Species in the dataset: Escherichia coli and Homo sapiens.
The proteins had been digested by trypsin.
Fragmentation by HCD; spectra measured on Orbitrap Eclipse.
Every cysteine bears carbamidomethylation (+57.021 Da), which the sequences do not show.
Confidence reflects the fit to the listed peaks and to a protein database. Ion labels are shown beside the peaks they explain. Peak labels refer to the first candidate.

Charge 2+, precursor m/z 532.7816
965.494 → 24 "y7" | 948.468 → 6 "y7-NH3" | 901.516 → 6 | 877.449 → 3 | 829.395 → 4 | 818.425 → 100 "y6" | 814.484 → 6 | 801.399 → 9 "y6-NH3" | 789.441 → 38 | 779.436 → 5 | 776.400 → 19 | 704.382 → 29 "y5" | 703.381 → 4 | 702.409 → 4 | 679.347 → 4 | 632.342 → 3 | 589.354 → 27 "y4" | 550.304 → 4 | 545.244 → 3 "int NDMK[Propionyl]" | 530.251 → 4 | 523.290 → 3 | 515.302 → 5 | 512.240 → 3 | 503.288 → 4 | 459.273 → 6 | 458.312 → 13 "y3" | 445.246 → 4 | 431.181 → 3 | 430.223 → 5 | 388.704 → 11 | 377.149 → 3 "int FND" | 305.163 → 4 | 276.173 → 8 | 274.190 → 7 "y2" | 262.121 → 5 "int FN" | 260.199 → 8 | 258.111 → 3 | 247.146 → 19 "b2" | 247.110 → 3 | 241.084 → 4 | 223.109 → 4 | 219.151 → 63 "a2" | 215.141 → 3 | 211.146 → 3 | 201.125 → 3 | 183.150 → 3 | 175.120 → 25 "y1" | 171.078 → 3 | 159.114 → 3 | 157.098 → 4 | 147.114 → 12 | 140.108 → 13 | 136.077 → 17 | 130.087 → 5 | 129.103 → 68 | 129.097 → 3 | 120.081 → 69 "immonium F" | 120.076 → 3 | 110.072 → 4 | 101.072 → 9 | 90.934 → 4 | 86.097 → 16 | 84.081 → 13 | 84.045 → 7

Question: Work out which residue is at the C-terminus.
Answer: R, that is, arginine.

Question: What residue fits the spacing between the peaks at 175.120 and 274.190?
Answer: The peaks are 99.070 apart, matching valine (V) with residue mass 99.068.

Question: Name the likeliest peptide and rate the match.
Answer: VFNDMK[Propionyl]VR
Estimated confidence: probable

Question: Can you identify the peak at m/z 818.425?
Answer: You are looking at y6 at m/z 818.425, which corresponds to the last 6 residues (NDMKVR), charge 1+.

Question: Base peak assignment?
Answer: Ion y6 is the peak at m/z 818.425: the last 6 residues (NDMKVR), charge 1+.